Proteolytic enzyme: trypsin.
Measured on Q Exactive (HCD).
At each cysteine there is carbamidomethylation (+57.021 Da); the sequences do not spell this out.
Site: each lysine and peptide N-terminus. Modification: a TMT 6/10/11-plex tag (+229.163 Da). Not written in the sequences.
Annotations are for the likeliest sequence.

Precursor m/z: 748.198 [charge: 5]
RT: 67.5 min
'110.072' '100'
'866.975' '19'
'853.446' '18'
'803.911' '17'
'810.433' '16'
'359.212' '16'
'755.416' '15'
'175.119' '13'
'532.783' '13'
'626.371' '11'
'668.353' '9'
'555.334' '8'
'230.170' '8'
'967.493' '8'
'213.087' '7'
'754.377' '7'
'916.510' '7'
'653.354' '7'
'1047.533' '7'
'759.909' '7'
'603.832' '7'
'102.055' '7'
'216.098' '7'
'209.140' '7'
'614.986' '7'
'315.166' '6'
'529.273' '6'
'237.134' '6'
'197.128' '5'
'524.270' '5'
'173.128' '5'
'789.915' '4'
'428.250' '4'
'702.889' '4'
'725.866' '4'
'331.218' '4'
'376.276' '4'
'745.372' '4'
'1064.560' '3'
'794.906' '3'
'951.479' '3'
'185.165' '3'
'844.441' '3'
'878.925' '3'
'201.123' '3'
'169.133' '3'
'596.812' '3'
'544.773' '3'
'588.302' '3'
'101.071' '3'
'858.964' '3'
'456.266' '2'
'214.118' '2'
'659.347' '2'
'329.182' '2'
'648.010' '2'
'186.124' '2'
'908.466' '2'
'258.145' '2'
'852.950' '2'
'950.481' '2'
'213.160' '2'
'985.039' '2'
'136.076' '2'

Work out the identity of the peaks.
{"175.119": "y1", "529.273": "y4", "1064.560": "y9", "532.783": "y9^2", "596.812": "y10^2", "653.354": "y11^2", "702.889": "y12^2", "759.909": "y13^2", "810.433": "y14^2", "866.975": "y15^2", "916.510": "y16^2", "985.039": "y17^2", "359.212": "b1", "456.266": "b2", "555.334": "b3", "626.371": "b4", "755.416": "b5", "967.493": "b7", "668.353": "y5-17", "950.481": "y8-17", "1047.533": "y9-17", "524.270": "y9-17^2", "588.302": "y10-17^2", "331.218": "a1", "169.133": "internal PV-28", "185.165": "internal VI-28", "186.124": "internal NV-28", "197.128": "internal PV", "209.140": "internal VH-28", "213.087": "internal PD", "213.160": "internal VI", "214.118": "internal NV", "216.098": "internal TN", "237.134": "internal VH", "315.166": "internal TNV", "329.182": "internal ITN", "428.250": "internal VITN", "101.071": "imm Q", "102.055": "imm E", "110.072": "imm H", "230.170": "whole tag"}

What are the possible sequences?
1. EPVAEPDIM(+15.99)ATNGVVHVITNVLQPPANRPQER (high)